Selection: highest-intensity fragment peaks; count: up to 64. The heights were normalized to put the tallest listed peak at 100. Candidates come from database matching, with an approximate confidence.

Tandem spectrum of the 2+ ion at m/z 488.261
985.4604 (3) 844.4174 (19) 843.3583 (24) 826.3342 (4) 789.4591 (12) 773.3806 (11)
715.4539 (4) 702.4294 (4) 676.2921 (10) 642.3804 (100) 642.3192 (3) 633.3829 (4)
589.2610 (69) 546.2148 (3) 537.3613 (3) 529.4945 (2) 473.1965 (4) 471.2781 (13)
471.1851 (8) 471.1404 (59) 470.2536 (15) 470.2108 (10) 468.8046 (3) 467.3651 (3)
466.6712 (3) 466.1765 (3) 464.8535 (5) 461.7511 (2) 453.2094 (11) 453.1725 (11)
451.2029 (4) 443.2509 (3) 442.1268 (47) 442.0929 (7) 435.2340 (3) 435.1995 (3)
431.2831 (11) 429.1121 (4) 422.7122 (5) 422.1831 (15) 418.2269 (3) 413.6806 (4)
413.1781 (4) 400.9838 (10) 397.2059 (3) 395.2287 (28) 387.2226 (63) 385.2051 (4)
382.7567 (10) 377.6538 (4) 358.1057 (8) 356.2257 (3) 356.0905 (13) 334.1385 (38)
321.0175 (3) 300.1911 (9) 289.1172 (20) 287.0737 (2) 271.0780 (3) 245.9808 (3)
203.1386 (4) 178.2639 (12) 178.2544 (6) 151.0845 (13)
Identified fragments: y6 = 642.38, b3 = 334.14, y7++ = 395.23, b8 = 844.42, b7 = 773.38, b8++ = 422.71, b4-H2O = 413.18, y2 = 203.14, b5 = 546.21
ID: DAFPDKVAI 0.99
Elemental formula: C45H70N10O14 | Monoisotopic mass: 974.5073 Da | Matched intensity: 27% | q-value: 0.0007 | Observed mass: 974.507 Da | Residues whose order the peaks leave open: D1-A2, P4-D5, K6-V7

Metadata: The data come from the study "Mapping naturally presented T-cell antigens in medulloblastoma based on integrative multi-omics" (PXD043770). Sample species: Homo sapiens. Sample details: material: brain tumor tissue; clinical group: medulloblastoma; extract: HLA class I immunoprecipitation (W6/32). Enzyme: none (no digestion step). Data were collected with CID fragmentation on Orbitrap Fusion Lumos.